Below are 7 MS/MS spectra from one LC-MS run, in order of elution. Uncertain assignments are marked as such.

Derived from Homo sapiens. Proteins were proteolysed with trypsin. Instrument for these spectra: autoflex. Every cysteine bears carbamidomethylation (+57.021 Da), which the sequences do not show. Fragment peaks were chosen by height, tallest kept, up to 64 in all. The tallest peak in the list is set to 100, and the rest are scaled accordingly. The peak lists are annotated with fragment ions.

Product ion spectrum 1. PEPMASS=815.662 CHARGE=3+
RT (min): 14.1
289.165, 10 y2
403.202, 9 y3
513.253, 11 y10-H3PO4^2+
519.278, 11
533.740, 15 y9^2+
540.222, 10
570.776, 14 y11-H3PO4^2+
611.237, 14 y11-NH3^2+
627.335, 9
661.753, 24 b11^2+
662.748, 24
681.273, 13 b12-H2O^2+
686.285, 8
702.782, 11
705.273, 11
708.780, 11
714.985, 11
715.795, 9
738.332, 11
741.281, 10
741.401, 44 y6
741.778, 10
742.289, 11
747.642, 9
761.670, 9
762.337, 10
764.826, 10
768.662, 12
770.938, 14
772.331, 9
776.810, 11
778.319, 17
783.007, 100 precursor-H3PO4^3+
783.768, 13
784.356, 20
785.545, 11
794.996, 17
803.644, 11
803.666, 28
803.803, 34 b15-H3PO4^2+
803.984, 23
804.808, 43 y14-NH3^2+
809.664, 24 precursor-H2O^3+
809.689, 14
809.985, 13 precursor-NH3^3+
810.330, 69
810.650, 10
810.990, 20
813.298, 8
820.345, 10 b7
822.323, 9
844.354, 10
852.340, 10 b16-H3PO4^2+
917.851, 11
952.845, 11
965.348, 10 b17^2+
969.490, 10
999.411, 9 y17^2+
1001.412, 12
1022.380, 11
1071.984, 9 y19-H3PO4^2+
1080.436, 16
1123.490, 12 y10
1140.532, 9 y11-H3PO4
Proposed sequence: GM(+15.99)KDDKEEEEDGTGS(+79.97)PQLNNR [95%]

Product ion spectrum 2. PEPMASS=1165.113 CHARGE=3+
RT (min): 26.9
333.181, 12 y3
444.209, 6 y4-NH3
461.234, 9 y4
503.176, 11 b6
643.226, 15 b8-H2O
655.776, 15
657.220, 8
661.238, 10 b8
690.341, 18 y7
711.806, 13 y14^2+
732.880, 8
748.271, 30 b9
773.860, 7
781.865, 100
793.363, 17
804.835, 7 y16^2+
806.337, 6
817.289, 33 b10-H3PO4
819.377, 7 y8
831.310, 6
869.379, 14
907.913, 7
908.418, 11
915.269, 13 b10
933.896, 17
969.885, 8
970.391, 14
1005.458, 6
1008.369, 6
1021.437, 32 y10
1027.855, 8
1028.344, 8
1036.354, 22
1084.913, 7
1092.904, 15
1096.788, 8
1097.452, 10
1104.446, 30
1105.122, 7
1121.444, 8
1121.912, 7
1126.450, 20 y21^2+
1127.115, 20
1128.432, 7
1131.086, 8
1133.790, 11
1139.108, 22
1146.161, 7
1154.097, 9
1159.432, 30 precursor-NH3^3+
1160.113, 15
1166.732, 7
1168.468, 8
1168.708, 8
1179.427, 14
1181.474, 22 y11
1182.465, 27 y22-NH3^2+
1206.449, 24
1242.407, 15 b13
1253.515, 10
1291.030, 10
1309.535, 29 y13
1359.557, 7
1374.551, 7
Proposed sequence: EGGGDSSASS(+79.97)PTEEEQEQGEIGACSDEGTAQEGK [80%]

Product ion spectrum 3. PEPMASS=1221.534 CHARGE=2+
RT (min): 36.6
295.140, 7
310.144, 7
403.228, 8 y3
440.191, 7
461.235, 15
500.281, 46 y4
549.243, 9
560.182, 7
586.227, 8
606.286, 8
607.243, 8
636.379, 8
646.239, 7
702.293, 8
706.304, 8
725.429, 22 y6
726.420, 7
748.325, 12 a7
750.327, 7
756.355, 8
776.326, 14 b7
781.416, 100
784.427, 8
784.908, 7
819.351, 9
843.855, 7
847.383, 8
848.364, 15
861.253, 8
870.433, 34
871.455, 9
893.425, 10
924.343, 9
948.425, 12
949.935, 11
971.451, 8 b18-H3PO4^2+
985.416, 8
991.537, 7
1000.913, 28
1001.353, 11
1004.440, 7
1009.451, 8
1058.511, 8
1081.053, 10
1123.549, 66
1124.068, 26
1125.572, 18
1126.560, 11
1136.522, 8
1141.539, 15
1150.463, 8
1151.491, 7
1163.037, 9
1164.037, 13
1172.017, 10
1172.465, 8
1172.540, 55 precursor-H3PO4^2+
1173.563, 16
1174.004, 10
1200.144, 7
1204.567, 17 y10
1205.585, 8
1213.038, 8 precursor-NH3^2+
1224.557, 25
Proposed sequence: TQESCGIAPLT(+79.97)PSQS(+79.97)PKPEVR [55%]; or T(+79.97)QESCGIAPLTPSQS(+79.97)PKPEVR [25%]; or TQESCGIAPLT(+79.97)PS(+79.97)QSPKPEVR [10%]

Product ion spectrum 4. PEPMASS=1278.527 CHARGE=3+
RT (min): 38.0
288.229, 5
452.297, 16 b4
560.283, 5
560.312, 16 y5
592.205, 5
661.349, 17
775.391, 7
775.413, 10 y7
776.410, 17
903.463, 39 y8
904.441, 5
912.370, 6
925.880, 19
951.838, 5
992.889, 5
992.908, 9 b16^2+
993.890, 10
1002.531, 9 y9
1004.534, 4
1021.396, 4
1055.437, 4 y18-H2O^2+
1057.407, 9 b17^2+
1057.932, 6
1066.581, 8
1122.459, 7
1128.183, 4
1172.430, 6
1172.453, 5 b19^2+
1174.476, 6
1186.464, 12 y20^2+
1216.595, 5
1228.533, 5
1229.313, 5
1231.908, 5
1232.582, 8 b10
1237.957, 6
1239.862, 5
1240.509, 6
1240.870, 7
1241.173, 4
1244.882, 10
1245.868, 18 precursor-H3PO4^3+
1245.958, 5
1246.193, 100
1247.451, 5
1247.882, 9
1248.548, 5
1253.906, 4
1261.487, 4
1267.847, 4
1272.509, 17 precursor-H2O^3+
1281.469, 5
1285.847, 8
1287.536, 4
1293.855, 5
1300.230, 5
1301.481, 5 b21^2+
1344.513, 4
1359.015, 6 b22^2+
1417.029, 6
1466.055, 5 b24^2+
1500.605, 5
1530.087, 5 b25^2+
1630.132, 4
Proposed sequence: VPVRPPQQY(+79.97)SDDEDDYEDDEEDDVQNTNSALR [35%]; or VPVRPPQQYS(+79.97)DDEDDYEDDEEDDVQNTNSALR [30%]; or VPVRPPQQYSDDEDDY(+79.97)EDDEEDDVQNTNSALR [20%]

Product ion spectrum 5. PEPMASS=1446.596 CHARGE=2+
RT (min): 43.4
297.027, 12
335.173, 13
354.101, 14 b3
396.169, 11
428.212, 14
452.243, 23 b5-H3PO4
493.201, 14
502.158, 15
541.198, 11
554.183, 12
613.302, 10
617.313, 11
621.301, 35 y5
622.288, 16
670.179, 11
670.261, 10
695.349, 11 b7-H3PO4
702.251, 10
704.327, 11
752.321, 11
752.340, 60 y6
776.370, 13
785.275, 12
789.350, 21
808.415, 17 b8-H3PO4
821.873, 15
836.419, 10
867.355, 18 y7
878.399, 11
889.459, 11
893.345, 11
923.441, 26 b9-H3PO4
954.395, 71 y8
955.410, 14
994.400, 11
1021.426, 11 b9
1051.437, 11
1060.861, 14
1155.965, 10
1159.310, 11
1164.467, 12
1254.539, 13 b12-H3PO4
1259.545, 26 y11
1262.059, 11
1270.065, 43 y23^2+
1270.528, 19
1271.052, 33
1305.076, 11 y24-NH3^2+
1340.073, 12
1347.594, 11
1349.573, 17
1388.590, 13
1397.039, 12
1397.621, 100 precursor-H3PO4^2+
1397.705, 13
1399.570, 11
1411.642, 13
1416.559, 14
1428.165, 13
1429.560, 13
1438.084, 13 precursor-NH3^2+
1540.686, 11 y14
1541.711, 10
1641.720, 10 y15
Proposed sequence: S(+79.97)VSPVQDLDDDTPPSPAHSDMPYDAR [55%]; or SVS(+79.97)PVQDLDDDTPPSPAHSDMPYDAR [30%]

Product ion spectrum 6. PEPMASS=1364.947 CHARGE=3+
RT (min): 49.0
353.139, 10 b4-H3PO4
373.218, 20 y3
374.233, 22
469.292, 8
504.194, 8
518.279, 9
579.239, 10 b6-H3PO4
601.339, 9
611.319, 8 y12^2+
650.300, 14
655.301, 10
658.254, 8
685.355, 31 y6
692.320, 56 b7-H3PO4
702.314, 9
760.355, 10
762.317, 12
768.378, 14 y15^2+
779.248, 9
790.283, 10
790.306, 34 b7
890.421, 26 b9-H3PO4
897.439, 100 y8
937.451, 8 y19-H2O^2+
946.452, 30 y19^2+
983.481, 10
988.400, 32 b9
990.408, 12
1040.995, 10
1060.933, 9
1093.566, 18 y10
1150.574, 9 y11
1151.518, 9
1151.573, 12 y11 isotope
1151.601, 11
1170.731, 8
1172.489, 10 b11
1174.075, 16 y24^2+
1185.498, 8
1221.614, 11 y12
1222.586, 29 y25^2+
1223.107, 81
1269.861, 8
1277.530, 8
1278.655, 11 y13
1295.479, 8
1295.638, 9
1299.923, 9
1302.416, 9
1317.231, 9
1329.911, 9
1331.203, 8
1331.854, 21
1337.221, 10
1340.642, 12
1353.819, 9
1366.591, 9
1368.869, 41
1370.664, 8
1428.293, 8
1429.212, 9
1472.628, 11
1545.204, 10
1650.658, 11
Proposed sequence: GPES(+79.97)PELPTPSENSM(+15.99)PPGLSTPTASQEGAGPVPDPSQPTR [90%]

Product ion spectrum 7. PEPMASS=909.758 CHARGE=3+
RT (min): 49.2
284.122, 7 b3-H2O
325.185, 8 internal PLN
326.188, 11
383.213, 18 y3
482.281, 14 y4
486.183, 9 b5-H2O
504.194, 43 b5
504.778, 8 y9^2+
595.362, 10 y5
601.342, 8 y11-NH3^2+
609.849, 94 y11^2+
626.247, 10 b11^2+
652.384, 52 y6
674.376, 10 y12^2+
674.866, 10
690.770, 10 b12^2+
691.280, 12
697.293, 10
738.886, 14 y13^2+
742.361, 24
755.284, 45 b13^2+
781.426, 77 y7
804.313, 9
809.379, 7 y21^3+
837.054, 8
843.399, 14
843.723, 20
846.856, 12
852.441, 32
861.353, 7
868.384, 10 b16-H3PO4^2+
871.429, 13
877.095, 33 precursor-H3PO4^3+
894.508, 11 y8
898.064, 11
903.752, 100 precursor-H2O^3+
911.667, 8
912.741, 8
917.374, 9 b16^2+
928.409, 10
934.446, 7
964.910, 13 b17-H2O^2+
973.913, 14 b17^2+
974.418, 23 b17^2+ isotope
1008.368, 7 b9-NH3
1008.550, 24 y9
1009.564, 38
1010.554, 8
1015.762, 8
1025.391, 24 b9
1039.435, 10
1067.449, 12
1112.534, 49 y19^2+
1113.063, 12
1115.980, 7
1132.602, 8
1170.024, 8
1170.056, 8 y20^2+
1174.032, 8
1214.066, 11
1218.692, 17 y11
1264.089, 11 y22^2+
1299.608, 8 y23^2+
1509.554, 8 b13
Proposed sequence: EATSDPSRT(+79.97)PEEEPLNLEGLVAHR [55%]; or EATSDPS(+79.97)RTPEEEPLNLEGLVAHR [45%]